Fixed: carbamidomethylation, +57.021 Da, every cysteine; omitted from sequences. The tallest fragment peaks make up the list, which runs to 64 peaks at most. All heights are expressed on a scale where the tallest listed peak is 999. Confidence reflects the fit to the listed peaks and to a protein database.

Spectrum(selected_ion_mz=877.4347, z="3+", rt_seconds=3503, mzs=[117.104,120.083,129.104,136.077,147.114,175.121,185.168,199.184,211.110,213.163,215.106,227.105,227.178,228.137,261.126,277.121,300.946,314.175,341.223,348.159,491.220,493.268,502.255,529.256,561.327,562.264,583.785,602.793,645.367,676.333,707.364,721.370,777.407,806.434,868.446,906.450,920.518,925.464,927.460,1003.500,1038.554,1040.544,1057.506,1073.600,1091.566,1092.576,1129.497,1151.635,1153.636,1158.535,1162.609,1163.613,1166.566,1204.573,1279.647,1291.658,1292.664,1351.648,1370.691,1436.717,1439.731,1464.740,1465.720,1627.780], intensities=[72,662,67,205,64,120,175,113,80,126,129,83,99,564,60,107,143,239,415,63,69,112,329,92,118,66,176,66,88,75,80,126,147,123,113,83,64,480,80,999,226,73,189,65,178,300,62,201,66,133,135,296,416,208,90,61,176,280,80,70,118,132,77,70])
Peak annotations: 120.083 [immonium F]; 136.077 [immonium Y]; 175.121 [y1+]; 227.105 [int PE]; 261.126 [int YP]; 491.220 [int YPET]; 502.255 [y9++]; 529.256 [b10++]; 561.327 [y5+]; 583.785 [y10++]; 602.793 [b11++]; 676.333 [b12++]; 777.407 [y7+]; 906.450 [y8+]; 925.464 [b9-NH3+]; 927.460 [b16++]; 1003.500 [y9+]; 1057.506 [b10+]; 1166.566 [y10+]; 1204.573 [b11+]; 1279.647 [y11+]; 1351.648 [b12+]; 1464.740 [b13+]; 1627.780 [b14+]
What it could be:
1. ADRLEVNGSDFFIYPETDMAAIR, 90%
Modified residues: none
Calculated monoisotopic mass: 2629.2483 Da
Error: +12.9 ppm
Explained intensity: 49%
Cleavages seen: 9 of 22
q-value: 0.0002
Precursor neutral mass: 2629.282 Da
Order taken from the database: A1-D10, T17-D18, M19-I22
Probably co-isolated: VDVFEAGDIVDVTGTSK/2 at m/z 876.45, with 147.114 [y1+]; 215.106 [b2+]; 314.175 [b3+]; 493.268 [y5+]; 707.364 [y7+]; 806.434 [y8+]; 1091.566 [y11+]; 1162.609 [y12+]; 1291.658 [y13+]

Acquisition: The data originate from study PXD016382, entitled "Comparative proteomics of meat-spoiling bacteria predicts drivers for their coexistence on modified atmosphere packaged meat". Recorded for this sample: material: bacterial cells; medium: meat simulation medium; time: exponential growth phase. The proteins had been digested by trypsin. Setup: Q Exactive HF-X, HCD.